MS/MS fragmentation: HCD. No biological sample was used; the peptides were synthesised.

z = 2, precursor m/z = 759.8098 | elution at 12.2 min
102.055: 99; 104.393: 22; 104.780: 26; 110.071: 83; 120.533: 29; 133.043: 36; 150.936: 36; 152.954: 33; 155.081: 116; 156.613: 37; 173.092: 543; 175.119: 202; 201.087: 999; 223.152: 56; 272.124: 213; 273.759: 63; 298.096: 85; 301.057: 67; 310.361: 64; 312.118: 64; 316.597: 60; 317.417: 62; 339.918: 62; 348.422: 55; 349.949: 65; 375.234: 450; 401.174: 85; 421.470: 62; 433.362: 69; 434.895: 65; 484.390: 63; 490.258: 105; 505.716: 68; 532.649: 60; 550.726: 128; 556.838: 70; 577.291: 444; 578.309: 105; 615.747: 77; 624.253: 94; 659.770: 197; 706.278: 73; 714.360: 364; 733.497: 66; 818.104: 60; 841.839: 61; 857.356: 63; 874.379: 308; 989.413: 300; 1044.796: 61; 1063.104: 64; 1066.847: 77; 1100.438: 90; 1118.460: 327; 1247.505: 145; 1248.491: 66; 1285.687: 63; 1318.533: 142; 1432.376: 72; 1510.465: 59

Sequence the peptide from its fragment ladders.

Precursor: m/z 759.8098; charge: 2+; neutral mass: 1517.605 Da.

In the y series, reading runs from the C-terminus and begins at water plus a proton (19.018):
y1 175.119: +156.101 = R
y3 375.234: +200.115 = a gap, perhaps L/I + S, or T + V
y4 490.258: +115.024 = D
y5 577.291: +87.033 = S
y6 714.360: +137.069 = H
y7 874.379: +160.019 = C(+57.02)
y8 989.413: +115.034 = D
y9 1118.460: +129.047 = E
y10 1247.505: +129.045 = E
y11 1318.533: +71.028 = A
From the final y ion to the whole peptide (MH+): 200.08 = a gap, perhaps A + E

The b series is read from the N-terminus and starts from a proton (1.007):
b2 201.087: +200.080 = a gap, perhaps A + E
b3 272.124: +71.037 = A
b4 401.174: +129.050 = E

Result: (200.080 Da)AEEDC[+57.0215]HSD(200.115 Da)R, incomplete where a mass is shown.

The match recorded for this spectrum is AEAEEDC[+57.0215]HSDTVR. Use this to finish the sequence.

AE accounts for the 200.080 gap (calc. 200.080).
TV accounts for the 200.115 gap (calc. 200.116).
Whole peptide: calculated 1517.605 Da, measured 1517.605.

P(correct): 99%
Fragment matches:
175.119: y1
375.234: y3
490.258: y4
577.291: y5
714.360: y6
874.379: y7
989.413: y8
1118.460: y9
1247.505: y10
624.253: y10 2+
1318.533: y11
659.770: y11 2+
201.087: b2
272.124: b3
401.174: b4
857.356: y7-NH3
1100.438: y9-H2O
550.726: y9-H2O 2+
615.747: y10-NH3 2+
173.092: a2
298.096: int(C[+57.0215]H)
102.055: immonium E
110.071: immonium H
133.043: immonium C(cam)